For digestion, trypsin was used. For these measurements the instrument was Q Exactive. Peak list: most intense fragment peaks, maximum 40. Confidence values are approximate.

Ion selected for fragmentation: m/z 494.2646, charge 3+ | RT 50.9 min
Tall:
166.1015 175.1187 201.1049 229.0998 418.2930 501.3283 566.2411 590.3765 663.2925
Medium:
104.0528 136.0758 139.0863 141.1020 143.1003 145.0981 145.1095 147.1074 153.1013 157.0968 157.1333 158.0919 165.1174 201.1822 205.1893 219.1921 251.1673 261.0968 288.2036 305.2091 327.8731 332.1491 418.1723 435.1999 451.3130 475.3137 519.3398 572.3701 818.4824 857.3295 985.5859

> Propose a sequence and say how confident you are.
[iTRAQ8plex]-LTALDPMMER
Confidence: 0.99

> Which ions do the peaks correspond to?
663.2925 -> y5, 501.3283 -> b2-18, 418.2930 -> b1, 175.1187 -> y1, 590.3765 -> b3, 566.2411 -> y4, 201.1049 -> internal PM-28, 229.0998 -> internal PM, 435.1999 -> y3, 519.3398 -> b2, 572.3701 -> b3-18, 305.2091 -> whole tag, 332.1491 -> y5^2, 158.0919 -> y1-17, 418.1723 -> y3-17, 104.0528 -> imm M, 818.4824 -> b5

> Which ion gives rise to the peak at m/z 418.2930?
You are looking at b1 at m/z 418.2930, which corresponds to the first residue (L), charge 1+.

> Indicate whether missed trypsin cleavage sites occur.
Zero.

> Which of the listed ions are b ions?
b1, b2, b3 and b5.